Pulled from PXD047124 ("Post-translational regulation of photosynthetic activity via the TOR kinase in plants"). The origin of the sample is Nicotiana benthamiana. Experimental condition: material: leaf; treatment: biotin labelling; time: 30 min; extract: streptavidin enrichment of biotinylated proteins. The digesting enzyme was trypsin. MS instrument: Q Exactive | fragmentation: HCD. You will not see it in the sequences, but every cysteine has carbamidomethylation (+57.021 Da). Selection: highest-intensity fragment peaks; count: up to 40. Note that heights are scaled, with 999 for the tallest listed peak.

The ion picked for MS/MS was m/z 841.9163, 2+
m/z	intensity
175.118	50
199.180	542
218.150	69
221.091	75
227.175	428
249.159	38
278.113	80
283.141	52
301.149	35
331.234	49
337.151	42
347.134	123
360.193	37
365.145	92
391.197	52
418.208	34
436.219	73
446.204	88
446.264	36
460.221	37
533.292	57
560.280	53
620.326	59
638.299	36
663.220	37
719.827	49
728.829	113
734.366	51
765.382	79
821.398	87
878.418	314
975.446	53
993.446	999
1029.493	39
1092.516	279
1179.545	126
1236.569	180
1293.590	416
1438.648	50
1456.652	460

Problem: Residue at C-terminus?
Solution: K (lysine).

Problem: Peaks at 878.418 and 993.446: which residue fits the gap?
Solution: Delta = 115.028; match: asparagine (N) with deamidation (residue mass 115.027).

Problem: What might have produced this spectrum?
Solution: IIYGGSVN[Deamidated]GSNSSDLAK (99%)

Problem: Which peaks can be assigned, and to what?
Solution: a2 at 199.180, y2 at 218.150, internal YG at 221.091, b2 at 227.175, internal YGG at 278.113, internal GGSV at 301.149, y3 at 331.234, internal YGGS at 365.145, internal IYGG at 391.197, y4 at 446.264, y5 at 533.292, y6 at 620.326, y14-H2O^2 at 638.299, y15-H2O^2 at 719.827, y15^2 at 728.829, y7 at 734.366, y8 at 821.398, y9 at 878.418, y10 at 993.446, y11 at 1092.516, y12 at 1179.545, y13 at 1236.569, y14 at 1293.590, y15-H2O at 1438.648, y15 at 1456.652